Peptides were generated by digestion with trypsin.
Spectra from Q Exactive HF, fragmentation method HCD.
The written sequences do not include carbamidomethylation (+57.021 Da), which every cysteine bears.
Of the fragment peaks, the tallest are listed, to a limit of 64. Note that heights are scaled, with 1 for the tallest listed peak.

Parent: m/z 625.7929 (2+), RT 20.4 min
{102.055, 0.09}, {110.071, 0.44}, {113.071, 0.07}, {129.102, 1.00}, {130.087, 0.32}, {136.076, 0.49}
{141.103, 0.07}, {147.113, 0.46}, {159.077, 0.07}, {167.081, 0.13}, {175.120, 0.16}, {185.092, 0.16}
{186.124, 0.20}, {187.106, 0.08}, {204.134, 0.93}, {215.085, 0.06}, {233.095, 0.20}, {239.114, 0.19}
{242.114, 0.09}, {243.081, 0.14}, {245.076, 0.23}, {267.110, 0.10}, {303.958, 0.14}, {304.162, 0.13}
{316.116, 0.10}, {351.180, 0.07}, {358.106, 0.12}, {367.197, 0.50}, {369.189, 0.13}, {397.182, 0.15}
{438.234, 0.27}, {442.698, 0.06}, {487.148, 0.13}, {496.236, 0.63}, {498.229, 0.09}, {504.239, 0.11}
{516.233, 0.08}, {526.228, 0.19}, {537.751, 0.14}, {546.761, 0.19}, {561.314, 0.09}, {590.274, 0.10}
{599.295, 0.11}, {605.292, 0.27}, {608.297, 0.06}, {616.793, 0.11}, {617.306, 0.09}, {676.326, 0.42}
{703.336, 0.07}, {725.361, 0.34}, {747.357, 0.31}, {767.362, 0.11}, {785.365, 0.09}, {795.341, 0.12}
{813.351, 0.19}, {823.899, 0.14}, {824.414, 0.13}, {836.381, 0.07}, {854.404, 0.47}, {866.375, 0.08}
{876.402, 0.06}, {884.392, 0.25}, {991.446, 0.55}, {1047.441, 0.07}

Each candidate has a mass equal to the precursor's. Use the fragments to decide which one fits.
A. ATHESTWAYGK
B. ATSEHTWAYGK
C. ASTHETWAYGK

Option C.

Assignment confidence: almost certain
Marked peaks: {"147.113": "y1 +K", "204.134": "y2 +G", "367.197": "y3 +Y", "438.234": "y4 +A", "725.361": "y6 +TW", "854.404": "y7 +E", "496.236": "y8^2+ +H", "546.761": "y9^2+ +T", "590.274": "y10^2+ +S", "159.077": "b2 +AS", "397.182": "b4 +TH", "526.228": "b5 +E", "813.351": "b7 +TW", "884.392": "b8 +A", "442.698": "b8^2+", "1047.441": "b9 +Y", "129.102": "y1-H2O", "130.087": "y1-NH3", "186.124": "y2-H2O", "187.106": "y2-NH3", "537.751": "y9-H2O^2+", "242.114": "b3-H2O", "795.341": "b7-H2O", "866.375": "b8-H2O", "369.189": "a4", "498.229": "a5", "616.793": "precursor-H2O^2+", "239.114": "internal TH", "267.110": "internal HE", "102.055": "E immonium", "110.071": "H immonium", "136.076": "Y immonium"}
Another precursor seems to contribute: EMDEAATAEER/2 at m/z 626.26, with y1 175.120, y2 304.162, y4 504.239, y5 605.292, y6 676.326, y7 747.357, y8 876.402